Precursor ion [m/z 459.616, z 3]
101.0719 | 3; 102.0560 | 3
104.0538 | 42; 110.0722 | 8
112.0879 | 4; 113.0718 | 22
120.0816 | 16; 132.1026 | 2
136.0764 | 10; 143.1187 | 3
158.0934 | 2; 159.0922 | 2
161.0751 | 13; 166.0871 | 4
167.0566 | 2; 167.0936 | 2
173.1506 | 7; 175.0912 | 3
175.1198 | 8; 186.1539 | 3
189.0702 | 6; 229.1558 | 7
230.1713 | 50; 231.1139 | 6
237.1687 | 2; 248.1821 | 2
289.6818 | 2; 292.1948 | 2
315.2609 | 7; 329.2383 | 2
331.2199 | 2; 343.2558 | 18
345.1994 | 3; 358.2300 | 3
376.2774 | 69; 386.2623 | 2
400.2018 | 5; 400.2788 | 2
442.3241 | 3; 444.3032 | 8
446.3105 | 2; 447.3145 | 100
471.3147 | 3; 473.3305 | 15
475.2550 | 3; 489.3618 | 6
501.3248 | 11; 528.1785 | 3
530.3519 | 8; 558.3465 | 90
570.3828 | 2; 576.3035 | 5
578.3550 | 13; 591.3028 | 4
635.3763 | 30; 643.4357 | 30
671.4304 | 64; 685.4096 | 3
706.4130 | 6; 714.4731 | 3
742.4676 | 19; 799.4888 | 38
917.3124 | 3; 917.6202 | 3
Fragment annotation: 376.2774 [y1], 447.3145 [y2], 578.3550 [y3], 289.6818 [y3^2+], 635.3763 [y4], 706.4130 [y5], 343.2558 [b1], 444.3032 [b2], 501.3248 [b3], 558.3465 [b4], 671.4304 [b5], 742.4676 [b6], 799.4888 [b7], 345.1994 [y5-NH3^2+], 315.2609 [a1], 473.3305 [a3], 530.3519 [a4], 643.4357 [a5], 714.4731 [a6], 161.0751 [GM-CO internal], 189.0702 [GM internal], 104.0538 [Imm-M], 230.1713 [tag ion]
Candidates, best first:
- [+229.1629]-LTGGLAGMAK[+229.1629]: 0.99
Mods: a TMT 6/10/11-plex tag on the N-terminus and a TMT 6/10/11-plex tag on K10
Elemental formula: C55[13C]8H111N13[15N]2O16S
Calculated monoisotopic mass: 1375.8263 Da
Bond coverage: 9 of 9
Species: Cupriavidus necator
Order taken from the database: none

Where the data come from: Sample from Cupriavidus necator H16. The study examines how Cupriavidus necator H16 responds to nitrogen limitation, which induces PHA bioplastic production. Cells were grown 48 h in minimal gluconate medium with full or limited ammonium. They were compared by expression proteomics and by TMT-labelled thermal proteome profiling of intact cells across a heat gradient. Proteolysis was carried out with trypsin. Data acquired on Q Exactive. Fragment m/z values are singly charged equivalents where a charge could be assigned, and as recorded otherwise.